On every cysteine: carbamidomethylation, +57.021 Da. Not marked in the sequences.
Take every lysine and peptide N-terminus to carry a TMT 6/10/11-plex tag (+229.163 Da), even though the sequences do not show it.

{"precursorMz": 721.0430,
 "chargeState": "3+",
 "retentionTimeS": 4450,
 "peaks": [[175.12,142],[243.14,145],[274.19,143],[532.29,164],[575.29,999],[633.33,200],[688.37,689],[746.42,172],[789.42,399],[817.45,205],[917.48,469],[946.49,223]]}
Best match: ETDITQNALEALTGSNVR 99%
PTMs: only the fixed ones; Precursor mass error: -7.1 ppm; Matched intensity: 100%; Backbone bonds with an ion: 11 of 17; Species: Danio rerio
Matched peaks: 175.12 [y1]; 274.19 [y2]; 532.29 [y5]; 633.33 [y6]; 746.42 [y7]; 817.45 [y8]; 946.49 [y9]; 575.29 [b3]; 688.37 [b4]; 789.42 [b5]; 917.48 [b6]; 243.14 [int. LE]

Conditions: The sample material stems from Danio rerio. Experimental condition: material: testis; time: 21 days exposure. The proteins had been digested by trypsin. The measurements were made on Q Exactive.